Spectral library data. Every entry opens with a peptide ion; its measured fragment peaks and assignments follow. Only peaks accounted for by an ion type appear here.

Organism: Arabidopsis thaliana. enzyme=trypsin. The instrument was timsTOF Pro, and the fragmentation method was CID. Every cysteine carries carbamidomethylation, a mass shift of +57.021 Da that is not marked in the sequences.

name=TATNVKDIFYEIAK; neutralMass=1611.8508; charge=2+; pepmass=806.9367
#,ProductMz,height,Annotation
1,1612.879,100,prec
2,1395.737,2,b12
3,1126.629,5,y9
4,1108.617,2,y9-H2O
5,998.521,9,y8
6,883.508,2,y7
7,797.938,11,prec-H2O^2
8,733.885,5,b13^2
9,720.901,11,y12^2
10,712.364,2,b7-H2O
11,711.888,7,y12-H2O^2
12,670.385,5,y11^2
13,641.830,12,b11^2
14,623.345,5,y5
15,487.256,2,b5
16,460.272,4,y4
P(correct): 0.99

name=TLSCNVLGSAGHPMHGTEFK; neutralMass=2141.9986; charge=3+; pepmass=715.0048
#,ProductMz,height,Annotation
1,1468.728,100,y14
2,1066.506,6,y9-NH3
3,964.952,73,y18^2
4,955.953,12,y18-H2O^2
5,946.451,11,y8
6,932.464,6,b9
7,841.425,33,y16^2
8,784.390,12,y15^2
9,734.861,36,y14^2
10,709.335,13,prec-NH3^3
11,678.321,48,y13^2
12,657.305,14,b6-H2O
13,581.291,3,y5
14,302.174,2,b3
P(correct): 0.99